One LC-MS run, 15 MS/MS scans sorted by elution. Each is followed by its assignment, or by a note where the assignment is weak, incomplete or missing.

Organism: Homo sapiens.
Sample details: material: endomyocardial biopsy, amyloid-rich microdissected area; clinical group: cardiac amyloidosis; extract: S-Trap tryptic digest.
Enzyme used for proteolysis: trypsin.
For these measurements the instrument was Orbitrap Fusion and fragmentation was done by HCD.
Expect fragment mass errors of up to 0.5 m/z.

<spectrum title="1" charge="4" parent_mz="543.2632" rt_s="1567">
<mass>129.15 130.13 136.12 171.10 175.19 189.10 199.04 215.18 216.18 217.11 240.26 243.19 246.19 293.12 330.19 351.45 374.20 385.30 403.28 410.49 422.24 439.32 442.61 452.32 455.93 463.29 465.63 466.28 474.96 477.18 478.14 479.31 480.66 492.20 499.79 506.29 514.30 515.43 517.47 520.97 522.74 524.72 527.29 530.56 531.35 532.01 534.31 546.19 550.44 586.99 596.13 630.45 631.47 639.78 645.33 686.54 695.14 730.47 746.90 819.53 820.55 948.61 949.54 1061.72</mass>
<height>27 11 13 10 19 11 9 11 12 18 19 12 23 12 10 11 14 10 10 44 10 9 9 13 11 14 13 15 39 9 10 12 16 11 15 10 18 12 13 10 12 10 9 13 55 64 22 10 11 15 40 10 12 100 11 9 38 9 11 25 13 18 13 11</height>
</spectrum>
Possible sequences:
- QKYEESQSELESSQK(+14.02)EAR (0.75)
- QKYEESQSELESSQKE(+14.02)AR (0.10)
Too few site-determining ions to place the modification firmly.
Matched peaks (first sequence): 129.15 is b2++, 136.12 is imm(Y), 175.19 is y1, 240.26 is b2-NH3, 246.19 is y2, 403.28 is b3-NH3, 410.49 is y7++, 474.96 is y8++, 517.47 is y4, 531.35 is y9++, 596.13 is y10++, 639.78 is y11++, 645.33 is y5, 746.90 is y13++, 819.53 is y7, 820.55 is y7 isotope, 948.61 is y8, 949.54 is y8 isotope, 1061.72 is y9

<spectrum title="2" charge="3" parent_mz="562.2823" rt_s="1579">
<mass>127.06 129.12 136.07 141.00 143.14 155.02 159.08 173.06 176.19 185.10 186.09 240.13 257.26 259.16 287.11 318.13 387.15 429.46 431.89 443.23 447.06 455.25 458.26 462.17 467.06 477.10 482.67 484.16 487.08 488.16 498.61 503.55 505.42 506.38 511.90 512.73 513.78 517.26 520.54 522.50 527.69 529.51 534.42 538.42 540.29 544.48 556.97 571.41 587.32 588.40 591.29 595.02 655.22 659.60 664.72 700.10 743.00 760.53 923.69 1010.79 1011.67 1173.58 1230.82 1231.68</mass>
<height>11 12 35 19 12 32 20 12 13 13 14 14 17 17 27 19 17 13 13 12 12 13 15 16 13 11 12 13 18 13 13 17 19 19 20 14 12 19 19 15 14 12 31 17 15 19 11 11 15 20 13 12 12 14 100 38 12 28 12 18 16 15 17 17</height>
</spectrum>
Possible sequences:
- TGQAPGYSYTAANK(+14.02)NK (0.75)
- TGQAPGYSYTAANKNK(+14.02) (0.10)
Too few site-determining ions to place the modification firmly.
Matched peaks (first sequence): 129.12 is y1-H2O, 136.07 is imm(Y), 141.00 is b2-H2O, 159.08 is b2, 259.16 is a3 or y4++, 287.11 is b3, 455.25 is b5, 462.17 is y8++, 517.26 is y4, 540.29 is b11-H2O++, 571.41 is y5-NH3, 587.32 is y10++, 588.40 is y5, 659.60 is y6, 664.72 is y12++, 700.10 is y13++, 760.53 is y7, 923.69 is y8, 1173.58 is y10, 1230.82 is y11

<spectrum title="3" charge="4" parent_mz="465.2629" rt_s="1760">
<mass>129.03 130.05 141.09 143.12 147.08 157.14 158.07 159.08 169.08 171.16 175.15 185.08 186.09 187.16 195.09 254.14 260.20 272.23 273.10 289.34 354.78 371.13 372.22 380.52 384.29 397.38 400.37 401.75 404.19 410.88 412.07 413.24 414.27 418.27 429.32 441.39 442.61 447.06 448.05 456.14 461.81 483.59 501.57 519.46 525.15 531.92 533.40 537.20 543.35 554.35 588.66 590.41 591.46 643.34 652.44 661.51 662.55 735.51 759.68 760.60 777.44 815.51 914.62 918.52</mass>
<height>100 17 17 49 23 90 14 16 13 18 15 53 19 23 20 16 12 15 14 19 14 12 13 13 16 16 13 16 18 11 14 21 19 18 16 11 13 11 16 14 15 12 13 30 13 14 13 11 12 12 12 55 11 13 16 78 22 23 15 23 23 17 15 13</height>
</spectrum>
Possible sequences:
- ALVSGKPAESSAVAATEK(+14.02)K (0.80)
- ALVSGKPAESSAVAATEKK(+14.02) (0.05)
Too few site-determining ions to place the modification firmly.
Matched peaks (first sequence): 129.03 is y1-H2O, 147.08 is y1, 157.14 is a2, 185.08 is b2, 289.34 is y2, 400.37 is y3-H2O or a5, 418.27 is y3, 519.46 is y4, 590.41 is y5, 591.46 is y5 isotope, 661.51 is y6, 662.55 is y6 isotope, 760.60 is y7, 918.52 is y9

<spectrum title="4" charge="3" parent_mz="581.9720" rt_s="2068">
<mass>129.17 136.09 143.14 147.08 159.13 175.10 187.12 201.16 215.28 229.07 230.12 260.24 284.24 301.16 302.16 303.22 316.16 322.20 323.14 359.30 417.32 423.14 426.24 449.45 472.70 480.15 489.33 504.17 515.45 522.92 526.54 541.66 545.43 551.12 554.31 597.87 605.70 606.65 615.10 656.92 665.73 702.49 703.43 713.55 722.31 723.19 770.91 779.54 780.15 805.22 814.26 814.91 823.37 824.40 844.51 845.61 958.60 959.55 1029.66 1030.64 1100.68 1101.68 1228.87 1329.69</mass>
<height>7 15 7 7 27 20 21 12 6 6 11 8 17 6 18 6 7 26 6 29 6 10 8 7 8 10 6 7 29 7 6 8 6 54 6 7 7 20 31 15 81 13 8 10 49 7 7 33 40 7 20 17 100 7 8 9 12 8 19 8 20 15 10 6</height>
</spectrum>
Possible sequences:
- VSDLTQAANK(+14.02)NNDALR (0.90)
Share of listed intensity explained: 62%; Residues whose order the peaks leave open: N11-D13, A14-L15
Matched peaks: 159.13 is a2, 175.10 is y1, 187.12 is b2, 284.24 is b3-H2O, 302.16 is b3, 359.30 is y3, 423.14 is y7++, 480.15 is y8++, 515.45 is y9++, 551.12 is y10++, 615.10 is y11++, 665.73 is y12++, 702.49 is y6, 703.43 is y6 isotope, 722.31 is y13++, 779.54 is y14++, 823.37 is y15++, 844.51 is y7, 958.60 is y8, 959.55 is y8 isotope, 1029.66 is y9, 1030.64 is y9 isotope, 1100.68 is y10, 1101.68 is y10 isotope, 1329.69 is y12

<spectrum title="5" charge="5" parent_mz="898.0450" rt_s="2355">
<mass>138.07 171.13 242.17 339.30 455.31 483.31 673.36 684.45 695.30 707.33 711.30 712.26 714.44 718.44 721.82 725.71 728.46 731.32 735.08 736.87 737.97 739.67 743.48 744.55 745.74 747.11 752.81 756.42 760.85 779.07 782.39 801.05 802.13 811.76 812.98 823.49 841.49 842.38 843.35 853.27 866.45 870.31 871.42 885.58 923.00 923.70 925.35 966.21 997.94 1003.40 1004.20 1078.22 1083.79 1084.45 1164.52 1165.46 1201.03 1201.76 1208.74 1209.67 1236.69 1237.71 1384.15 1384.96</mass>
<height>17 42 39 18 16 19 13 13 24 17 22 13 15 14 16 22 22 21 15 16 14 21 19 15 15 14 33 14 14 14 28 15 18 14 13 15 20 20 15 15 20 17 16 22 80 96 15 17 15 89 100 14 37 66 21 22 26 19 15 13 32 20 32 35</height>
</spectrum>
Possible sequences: none found

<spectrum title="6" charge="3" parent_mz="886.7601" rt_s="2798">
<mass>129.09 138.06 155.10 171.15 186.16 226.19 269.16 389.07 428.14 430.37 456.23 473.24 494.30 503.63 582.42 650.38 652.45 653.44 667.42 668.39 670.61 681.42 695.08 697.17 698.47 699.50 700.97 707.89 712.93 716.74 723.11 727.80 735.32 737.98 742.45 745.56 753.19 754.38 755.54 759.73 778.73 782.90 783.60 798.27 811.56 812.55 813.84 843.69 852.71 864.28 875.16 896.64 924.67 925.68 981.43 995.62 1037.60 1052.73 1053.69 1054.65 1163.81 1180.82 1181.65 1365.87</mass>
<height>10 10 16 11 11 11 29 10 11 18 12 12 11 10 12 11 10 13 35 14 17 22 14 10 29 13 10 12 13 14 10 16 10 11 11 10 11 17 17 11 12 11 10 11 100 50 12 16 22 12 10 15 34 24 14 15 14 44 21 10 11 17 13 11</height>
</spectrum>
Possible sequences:
- GFPGNPGAP(+15.99)GSP(+15.99)GPAGQQGAIGSP(+15.99)GPAGPR (0.30)
Matched peaks: 473.24 is b5, 667.42 is y7, 668.39 is y7 isotope, 681.42 is b8-NH3, 698.47 is b8, 699.50 is b8 isotope, 754.38 is y8, 811.56 is y9 or b9, 843.69 is y19-H2O++, 852.71 is y19++, 981.43 is y22++, 995.62 is y11, 1052.73 is y12, 1053.69 is y12 isotope, 1180.82 is y13, 1181.65 is y13 isotope, 1365.87 is y15

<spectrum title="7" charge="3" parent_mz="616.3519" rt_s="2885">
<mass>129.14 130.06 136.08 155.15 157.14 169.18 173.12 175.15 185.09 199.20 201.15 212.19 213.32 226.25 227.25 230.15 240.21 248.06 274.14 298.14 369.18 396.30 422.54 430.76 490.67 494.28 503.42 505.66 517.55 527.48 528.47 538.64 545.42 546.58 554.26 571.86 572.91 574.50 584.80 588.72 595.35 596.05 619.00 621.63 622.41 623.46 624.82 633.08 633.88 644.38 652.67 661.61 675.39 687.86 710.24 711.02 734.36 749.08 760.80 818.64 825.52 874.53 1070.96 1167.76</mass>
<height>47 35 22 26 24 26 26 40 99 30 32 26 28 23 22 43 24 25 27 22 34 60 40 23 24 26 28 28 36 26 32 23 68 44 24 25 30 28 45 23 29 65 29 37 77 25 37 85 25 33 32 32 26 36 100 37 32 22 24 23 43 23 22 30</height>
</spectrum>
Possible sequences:
- VLDTPGPPQNLAVK(+14.02)EVR (0.75)
- VLDTPGPPQNLAVKE(+14.02)VR (0.10)
Too few site-determining ions to place the modification firmly.
Matched peaks (first sequence): 157.14 is y1-H2O, 175.15 is y1, 185.09 is a2, 213.32 is b2, 274.14 is y2, 422.54 is y11+++, 545.42 is y4, 584.80 is y10++, 633.08 is y11++, 644.38 is y5, 661.61 is y12++, 710.24 is y13++, 760.80 is y14++, 874.53 is y16++, 1167.76 is y10

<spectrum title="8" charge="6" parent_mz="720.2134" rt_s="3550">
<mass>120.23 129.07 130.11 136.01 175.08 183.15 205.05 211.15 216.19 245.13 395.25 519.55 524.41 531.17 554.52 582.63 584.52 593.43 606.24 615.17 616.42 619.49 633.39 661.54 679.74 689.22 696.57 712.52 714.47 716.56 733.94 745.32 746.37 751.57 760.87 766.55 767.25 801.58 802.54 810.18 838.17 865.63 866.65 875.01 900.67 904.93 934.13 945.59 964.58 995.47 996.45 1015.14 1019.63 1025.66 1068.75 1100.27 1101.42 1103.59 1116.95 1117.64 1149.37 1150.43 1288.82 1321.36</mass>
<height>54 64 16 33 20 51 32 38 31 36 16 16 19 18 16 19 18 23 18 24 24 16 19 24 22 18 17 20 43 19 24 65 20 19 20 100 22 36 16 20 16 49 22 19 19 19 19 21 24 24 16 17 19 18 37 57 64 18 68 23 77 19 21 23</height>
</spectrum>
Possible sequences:
- FGVSKPLESAPIIAEHPFVPPSAPTRPEVYHVSANAM(+15.99)SIR selected as M+1 (0.90)
Share of listed intensity explained: 32%; Residues whose order the peaks leave open: F1-G2, V3-K5, L7-S9, A10-V19, P21-Y30, S33-N35, A36-I39
Matched peaks: 120.23 is imm(F), 136.01 is imm(Y), 175.08 is y1, 205.05 is b2, 519.55 is b5, 593.43 is y5, 616.42 is b6, 712.52 is b7-NH3, 733.94 is y20+++, 766.55 is y21+++, 865.63 is y8, 866.65 is y8 isotope, 945.59 is b9, 964.58 is y9, 1100.27 is y20++, 1101.42 is y10

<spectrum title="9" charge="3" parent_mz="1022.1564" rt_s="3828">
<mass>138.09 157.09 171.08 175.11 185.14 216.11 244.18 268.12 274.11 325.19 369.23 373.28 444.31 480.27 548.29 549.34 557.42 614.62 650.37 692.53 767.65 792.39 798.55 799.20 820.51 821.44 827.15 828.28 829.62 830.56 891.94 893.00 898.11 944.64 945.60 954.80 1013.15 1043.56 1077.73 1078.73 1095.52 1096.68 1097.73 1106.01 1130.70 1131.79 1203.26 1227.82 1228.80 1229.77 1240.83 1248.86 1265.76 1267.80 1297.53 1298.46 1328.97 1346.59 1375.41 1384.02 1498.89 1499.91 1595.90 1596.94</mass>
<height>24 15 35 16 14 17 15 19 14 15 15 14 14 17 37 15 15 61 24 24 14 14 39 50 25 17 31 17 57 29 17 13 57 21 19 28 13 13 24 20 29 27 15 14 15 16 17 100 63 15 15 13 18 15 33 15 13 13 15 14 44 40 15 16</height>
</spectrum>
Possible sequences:
- GFP(+15.99)GPPGP(+15.99)DGLP(+15.99)GSMGPP(+15.99)GTPSVDHGFLVTR (0.20)
- GFP(+15.99)GPP(+15.99)GP(+15.99)DGLPGSMGPP(+15.99)GTPSVDHGFLVTR (0.20)
- GFP(+15.99)GP(+15.99)PGPDGLP(+15.99)GSMGPP(+15.99)GTPSVDHGFLVTR (0.15)
- GFP(+15.99)GP(+15.99)P(+15.99)GPDGLPGSMGPP(+15.99)GTPSVDHGFLVTR (0.10)
Too few site-determining ions to place the modification firmly.
Matched peaks (first sequence): 175.11 is y1, 444.31 is a5, 614.62 is y11++, 692.53 is y6, 798.55 is y15++, 827.15 is y16++, 829.62 is y7, 830.56 is y7 isotope, 944.64 is y8, 1043.56 is y9, 1077.73 is y21++, 1106.01 is y22++, 1130.70 is y10, 1227.82 is y11, 1228.80 is y11 isotope, 1248.86 is y25++, 1297.53 is y26++, 1498.89 is y14, 1499.91 is y14 isotope, 1595.90 is y15, 1596.94 is y15 isotope

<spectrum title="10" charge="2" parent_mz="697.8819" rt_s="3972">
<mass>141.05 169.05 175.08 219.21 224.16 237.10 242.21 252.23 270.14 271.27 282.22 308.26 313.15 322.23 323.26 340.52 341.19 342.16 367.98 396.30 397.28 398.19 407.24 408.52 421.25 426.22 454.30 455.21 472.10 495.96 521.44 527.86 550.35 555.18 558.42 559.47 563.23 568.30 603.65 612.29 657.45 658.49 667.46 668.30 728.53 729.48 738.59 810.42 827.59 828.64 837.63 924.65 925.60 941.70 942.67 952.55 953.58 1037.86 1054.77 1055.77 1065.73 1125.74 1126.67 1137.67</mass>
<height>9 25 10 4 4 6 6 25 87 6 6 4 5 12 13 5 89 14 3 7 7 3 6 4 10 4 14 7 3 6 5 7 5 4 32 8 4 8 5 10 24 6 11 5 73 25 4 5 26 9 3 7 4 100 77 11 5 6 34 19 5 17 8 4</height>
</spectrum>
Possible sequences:
- (+27.99)-GSPAINVAVHVFR (0.75)
- GS(+27.99)PAINVAVHVFR (0.15)
Too few site-determining ions to place the modification firmly.
Matched peaks (first sequence): 175.08 is y1, 242.21 is a3, 252.23 is b3-H2O, 270.14 is b3, 313.15 is a4, 322.23 is y2, 323.26 is b4-H2O, 341.19 is b4, 421.25 is y3, 426.22 is a5, 454.30 is b5, 527.86 is y9++, 550.35 is b6-H2O, 558.42 is y4, 559.47 is y4 isotope, 568.30 is b6, 612.29 is y11++, 657.45 is y5, 658.49 is y5 isotope, 667.46 is b7, 668.30 is b7 isotope, 728.53 is y6, 729.48 is y6 isotope, 738.59 is b8, 827.59 is y7, 828.64 is y7 isotope, 837.63 is b9, 924.65 is y8-NH3, 925.60 is y8-NH3 isotope, 941.70 is y8, 942.67 is y8 isotope, 1054.77 is y9, 1055.77 is y9 isotope, 1125.74 is y10, 1126.67 is y10 isotope

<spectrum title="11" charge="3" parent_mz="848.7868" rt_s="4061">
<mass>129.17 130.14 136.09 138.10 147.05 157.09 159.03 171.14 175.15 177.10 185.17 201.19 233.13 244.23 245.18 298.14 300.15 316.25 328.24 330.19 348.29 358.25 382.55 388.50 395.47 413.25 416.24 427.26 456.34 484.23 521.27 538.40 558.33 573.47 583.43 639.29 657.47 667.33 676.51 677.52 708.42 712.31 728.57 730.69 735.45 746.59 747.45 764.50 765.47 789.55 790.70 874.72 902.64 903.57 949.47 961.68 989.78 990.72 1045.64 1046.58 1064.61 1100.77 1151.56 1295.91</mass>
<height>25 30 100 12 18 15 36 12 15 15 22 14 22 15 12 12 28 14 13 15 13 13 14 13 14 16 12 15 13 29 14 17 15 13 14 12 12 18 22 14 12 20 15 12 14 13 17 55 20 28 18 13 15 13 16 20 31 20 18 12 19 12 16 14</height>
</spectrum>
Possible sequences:
- RYTIAALLSPYSYS(+27.99)TTAVVTNPK (0.40)
- RYTIAALLSPYSYST(+27.99)TAVVTNPK (0.15)
- RYTIAALLSPYSYSTT(+27.99)AVVTNPK (0.15)
- RYTIAALLS(+27.99)PYSYSTTAVVTNPK (0.10)
Too few site-determining ions to place the modification firmly.
Matched peaks (first sequence): 129.17 is a1 or y1-H2O, 130.14 is y1-NH3, 136.09 is imm(Y), 147.05 is y1, 244.23 is y2, 358.25 is y3, 395.47 is b7++, 558.33 is y5, 657.47 is y6, 676.51 is b6, 728.57 is y7, 789.55 is b7, 790.70 is b7 isotope, 902.64 is b8, 961.68 is a9 or y18-H2O++, 989.78 is b9, 990.72 is b9 isotope, 1045.64 is y10, 1046.58 is y10 isotope, 1151.56 is b21++, 1295.91 is y12

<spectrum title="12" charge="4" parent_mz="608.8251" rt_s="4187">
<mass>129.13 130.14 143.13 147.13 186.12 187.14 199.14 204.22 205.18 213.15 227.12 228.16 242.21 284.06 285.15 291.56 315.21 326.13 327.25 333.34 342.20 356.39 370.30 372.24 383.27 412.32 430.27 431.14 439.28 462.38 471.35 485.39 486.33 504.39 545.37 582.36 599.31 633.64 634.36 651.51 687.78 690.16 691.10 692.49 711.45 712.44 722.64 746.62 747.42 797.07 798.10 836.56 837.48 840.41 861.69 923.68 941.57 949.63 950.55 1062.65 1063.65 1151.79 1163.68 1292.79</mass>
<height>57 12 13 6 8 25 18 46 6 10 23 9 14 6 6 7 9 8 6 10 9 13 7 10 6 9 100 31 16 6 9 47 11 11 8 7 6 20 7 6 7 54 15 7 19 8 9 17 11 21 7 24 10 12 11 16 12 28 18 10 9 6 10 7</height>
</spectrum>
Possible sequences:
- LKGADPEETILNAFK(+14.02)VFDPEGK (0.85)
Share of listed intensity explained: 61%; Residues whose order the peaks leave open: L1-K2, G3-A4, N12-V16
Matched peaks: 129.13 is y1-H2O, 147.13 is y1, 187.14 is y2-NH3, 204.22 is y2, 242.21 is b2, 315.21 is y3-H2O, 333.34 is y3, 356.39 is b7++, 370.30 is b4, 412.32 is y4-H2O, 430.27 is y4, 431.14 is y4 isotope, 471.35 is b9++, 485.39 is b5, 486.33 is b5 isotope, 545.37 is y5, 582.36 is b6, 633.64 is y11++, 690.16 is y12++, 692.49 is y6, 711.45 is b7, 712.44 is b7 isotope, 746.62 is y13++, 797.07 is y14++, 840.41 is b8, 861.69 is y15++, 941.57 is b9, 1062.65 is y9-H2O

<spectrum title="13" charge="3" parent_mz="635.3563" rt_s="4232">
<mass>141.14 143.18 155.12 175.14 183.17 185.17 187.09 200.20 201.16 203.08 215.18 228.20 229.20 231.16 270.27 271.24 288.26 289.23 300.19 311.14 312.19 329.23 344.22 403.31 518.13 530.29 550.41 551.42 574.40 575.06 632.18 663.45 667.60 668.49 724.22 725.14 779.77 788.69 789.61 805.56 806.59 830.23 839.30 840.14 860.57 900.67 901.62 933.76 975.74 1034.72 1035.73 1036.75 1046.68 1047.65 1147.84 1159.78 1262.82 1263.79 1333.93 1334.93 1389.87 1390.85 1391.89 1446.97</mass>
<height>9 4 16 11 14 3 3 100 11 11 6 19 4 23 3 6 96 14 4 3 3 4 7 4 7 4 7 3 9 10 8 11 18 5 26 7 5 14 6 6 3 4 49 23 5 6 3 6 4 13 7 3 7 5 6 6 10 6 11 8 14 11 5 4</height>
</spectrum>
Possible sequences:
- NITEIADLTQK(+14.02)IFDLR (0.90)
Share of listed intensity explained: 63%; Residues whose order the peaks leave open: N1-I2, I12-F13
Matched peaks: 175.14 is y1, 200.20 is a2, 228.20 is b2, 270.27 is y2-H2O, 271.24 is y2-NH3, 288.26 is y2, 311.14 is b3-H2O, 312.19 is b3-NH3, 329.23 is b3, 403.31 is y3, 518.13 is y8++, 574.40 is y9++, 632.18 is y10++, 663.45 is y5, 667.60 is y11++, 724.22 is y12++, 788.69 is y13++, 805.56 is y6, 806.59 is y6 isotope, 839.30 is y14++, 933.76 is y7, 1034.72 is y8, 1035.73 is y8 isotope, 1147.84 is y9, 1262.82 is y10, 1263.79 is y10 isotope, 1333.93 is y11, 1334.93 is y11 isotope, 1446.97 is y12

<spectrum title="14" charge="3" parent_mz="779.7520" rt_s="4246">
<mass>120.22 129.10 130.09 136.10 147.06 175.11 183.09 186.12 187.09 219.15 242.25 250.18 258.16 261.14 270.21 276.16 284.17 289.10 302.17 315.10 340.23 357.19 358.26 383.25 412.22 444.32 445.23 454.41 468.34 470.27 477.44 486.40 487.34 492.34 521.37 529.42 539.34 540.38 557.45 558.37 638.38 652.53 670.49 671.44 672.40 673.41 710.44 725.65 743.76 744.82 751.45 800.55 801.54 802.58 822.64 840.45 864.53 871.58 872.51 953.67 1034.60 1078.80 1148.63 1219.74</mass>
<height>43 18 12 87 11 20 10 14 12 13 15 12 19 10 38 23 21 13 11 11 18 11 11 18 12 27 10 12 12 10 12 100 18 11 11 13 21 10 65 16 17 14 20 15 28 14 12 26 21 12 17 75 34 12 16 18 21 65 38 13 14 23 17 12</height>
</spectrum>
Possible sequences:
- SSLK(+27.99)LLSTLFANYAGADAPIEK (0.85)
Share of listed intensity explained: 60%; Residues whose order the peaks leave open: L3-K4, S7-F10, G15-A16, D17-A18, P19-I20, E21-K22
Matched peaks: 120.22 is imm(F), 136.10 is imm(Y), 147.06 is y1 or a2, 175.11 is b2, 270.21 is b3-H2O, 276.16 is y2, 444.32 is b4, 445.23 is b4 isotope, 468.34 is y4-H2O, 486.40 is y4, 487.34 is y4 isotope, 529.42 is a5, 539.34 is b5-H2O or y5-H2O, 557.45 is y5 or b5, 652.53 is b6-H2O or b12++, 670.49 is b6, 672.40 is y6, 673.41 is y6 isotope, 800.55 is y8, 801.54 is y8 isotope, 871.58 is y9, 872.51 is y9 isotope, 953.67 is b9-H2O, 1034.60 is y10, 1148.63 is y11, 1219.74 is y12

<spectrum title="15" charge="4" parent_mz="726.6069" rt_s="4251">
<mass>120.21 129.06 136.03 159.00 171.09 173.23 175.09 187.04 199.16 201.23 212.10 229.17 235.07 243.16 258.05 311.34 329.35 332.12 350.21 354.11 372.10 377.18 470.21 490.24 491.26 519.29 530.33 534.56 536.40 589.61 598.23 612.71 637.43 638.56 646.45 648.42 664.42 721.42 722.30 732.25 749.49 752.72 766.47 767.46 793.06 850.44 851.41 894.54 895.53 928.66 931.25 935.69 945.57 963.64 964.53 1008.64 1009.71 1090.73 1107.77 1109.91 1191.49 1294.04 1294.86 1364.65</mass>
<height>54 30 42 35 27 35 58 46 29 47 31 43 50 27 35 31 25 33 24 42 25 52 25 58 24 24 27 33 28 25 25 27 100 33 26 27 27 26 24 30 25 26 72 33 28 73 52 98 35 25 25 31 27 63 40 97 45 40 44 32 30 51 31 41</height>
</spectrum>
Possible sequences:
- TPSSYGAGELLDFSLADAVNQEFLTTR selected as M+1 (0.50)
- TPSSYGAGELLDFSLADAVN(+0.98)QEFLTTR (0.15)
The 1 Da shift has two readings: isotope or deamidation.
Matched peaks (first sequence): 120.21 is imm(F), 136.03 is imm(Y), 171.09 is a2, 175.09 is y1, 199.16 is b2, 377.18 is y3, 490.24 is y4, 491.26 is y4 isotope, 536.40 is b5, 637.43 is y5, 638.56 is y5 isotope, 646.45 is b7-H2O, 664.42 is b7, 721.42 is b8, 749.49 is y6-NH3, 766.47 is y6, 767.46 is y6 isotope, 850.44 is b9, 894.54 is y7, 895.53 is y7 isotope, 945.57 is b10-H2O, 963.64 is b10, 964.53 is b10 isotope, 1008.64 is y8, 1009.71 is y8 isotope, 1107.77 is y9, 1191.49 is b12, 1364.65 is y12